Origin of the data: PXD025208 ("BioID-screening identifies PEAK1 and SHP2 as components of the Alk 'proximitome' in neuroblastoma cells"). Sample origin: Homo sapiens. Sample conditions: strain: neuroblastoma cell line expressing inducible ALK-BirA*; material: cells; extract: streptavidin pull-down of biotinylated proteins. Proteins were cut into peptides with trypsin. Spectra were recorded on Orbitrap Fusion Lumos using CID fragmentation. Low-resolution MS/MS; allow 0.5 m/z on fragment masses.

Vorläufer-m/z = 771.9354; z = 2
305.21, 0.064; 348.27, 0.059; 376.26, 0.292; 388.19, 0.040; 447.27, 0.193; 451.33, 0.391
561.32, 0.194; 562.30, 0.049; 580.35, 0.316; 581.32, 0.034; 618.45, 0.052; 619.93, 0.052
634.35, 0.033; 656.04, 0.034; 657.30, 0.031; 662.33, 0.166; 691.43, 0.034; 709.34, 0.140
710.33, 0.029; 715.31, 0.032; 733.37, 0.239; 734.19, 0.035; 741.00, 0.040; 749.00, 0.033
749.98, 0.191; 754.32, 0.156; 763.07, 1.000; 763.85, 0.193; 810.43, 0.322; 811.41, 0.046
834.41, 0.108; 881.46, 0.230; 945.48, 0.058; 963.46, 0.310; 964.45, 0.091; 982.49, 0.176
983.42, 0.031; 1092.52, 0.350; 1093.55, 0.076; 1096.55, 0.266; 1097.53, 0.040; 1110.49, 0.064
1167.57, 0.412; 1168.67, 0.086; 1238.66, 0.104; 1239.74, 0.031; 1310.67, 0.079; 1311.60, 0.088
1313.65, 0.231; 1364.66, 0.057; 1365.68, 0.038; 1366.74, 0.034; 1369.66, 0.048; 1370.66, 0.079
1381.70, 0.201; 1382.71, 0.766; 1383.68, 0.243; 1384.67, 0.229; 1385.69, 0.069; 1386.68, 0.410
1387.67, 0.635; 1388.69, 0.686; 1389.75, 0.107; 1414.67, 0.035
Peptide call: (tmtpro)-AANTATEEK(tmtpro)
Match confidence: confident
Close rivals: none
Modified residues: a TMTpro tag on the N-terminus and a TMTpro tag on K9 | Formula: C53[13C]14H113N13[15N]4O23 | Theoretical neutral mass: 1541.8546 Da | Share of listed intensity explained: 53% | Bond coverage: 8 of 8 | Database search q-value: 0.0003 | Protein match: Protein ELYS (AHCTF1, Q8WYP5) | Position in protein: 1617-1625 | Order not fixed by the main ion series: none
Fragment assignments: 763.07 is precursor-H2O²⁺ | 1167.57 is y8 | 451.33 is y1 | 1092.52 is b8 | 810.43 is y4 | 580.35 is y2 | 963.46 is b7 | 376.26 is b1 | 1096.55 is y7 | 733.37 is b5 | 881.46 is y5 | 561.32 is b3 | 447.27 is b2 | 982.49 is y6 | 662.33 is b4 | 709.34 is y3 | 834.41 is b6 | 964.45 is b7 M+1 | 1168.67 is y8 M+1 | 1093.55 is b8 M+1 | 348.27 is a1 | 945.48 is b7-H2O | 811.41 is y4 M+1 | 1097.53 is y7 M+1 | 734.19 is b5 M+1 | 691.43 is y3-H2O | 581.32 is y2 M+1 | 634.35 is a4 | 715.31 is b5-H2O | 983.42 is y6 M+1 | 710.33 is y3 M+1